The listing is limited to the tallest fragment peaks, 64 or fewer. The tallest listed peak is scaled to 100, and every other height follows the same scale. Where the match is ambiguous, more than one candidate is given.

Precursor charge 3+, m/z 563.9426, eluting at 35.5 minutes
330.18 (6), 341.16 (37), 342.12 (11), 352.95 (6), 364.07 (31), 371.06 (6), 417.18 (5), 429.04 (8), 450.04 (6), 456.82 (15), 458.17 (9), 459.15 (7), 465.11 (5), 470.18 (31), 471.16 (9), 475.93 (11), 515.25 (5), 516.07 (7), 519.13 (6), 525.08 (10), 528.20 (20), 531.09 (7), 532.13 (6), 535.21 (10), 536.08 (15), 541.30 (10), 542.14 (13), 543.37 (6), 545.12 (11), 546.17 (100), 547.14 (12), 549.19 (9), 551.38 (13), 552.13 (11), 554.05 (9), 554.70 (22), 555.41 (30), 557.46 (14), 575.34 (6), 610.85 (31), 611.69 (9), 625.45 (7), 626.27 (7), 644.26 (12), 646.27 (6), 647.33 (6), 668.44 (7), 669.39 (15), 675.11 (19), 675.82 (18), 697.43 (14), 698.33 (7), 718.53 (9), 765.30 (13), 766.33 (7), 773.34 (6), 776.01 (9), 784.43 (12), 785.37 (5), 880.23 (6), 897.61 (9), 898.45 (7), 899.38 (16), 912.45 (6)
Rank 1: GLEAVAC(cam)DTEGFVPPK
Reliability: very likely, 90%
Mods: carbamidomethylation on C7; Molecular formula: C74H116N18O25S; Calculated monoisotopic mass: 1688.8080 Da; Intensity explained: 22%; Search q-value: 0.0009; Source protein: NMDA receptor synaptonuclear signaling and neuronal migration factor (NSMF, Q6X4W1)
Fragment matches: y3 = 341.16; b4 = 371.06; b5 = 470.18; b5 13C = 471.16; b6 = 541.30; b11^2 = 552.13; y10^2 = 575.34; y11^2 = 610.85; y6 = 644.26; b13^2 = 675.11; y7 = 773.34

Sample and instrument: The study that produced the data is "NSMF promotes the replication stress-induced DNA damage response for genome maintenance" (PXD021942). The material is from Homo sapiens. FLAG-M2 immunoprecipitation of SFB-NSMF from HEK293T lysates, SDS-PAGE, Coomassie staining, in-gel tryptic digestion; nanoLC C18 (EASY-nLC 1200) with data-dependent acquisition on an Orbitrap Fusion Lumos. Recorded for this sample: strain: HEK293T; material: cell lysate; extract: FLAG-M2 immunoprecipitation, in-gel digest. The proteins underwent trypsin digestion. Mass spectrometer: Orbitrap Fusion Lumos. Fragmentation method: CID. The fragment scans are low resolution (about ±0.5 m/z).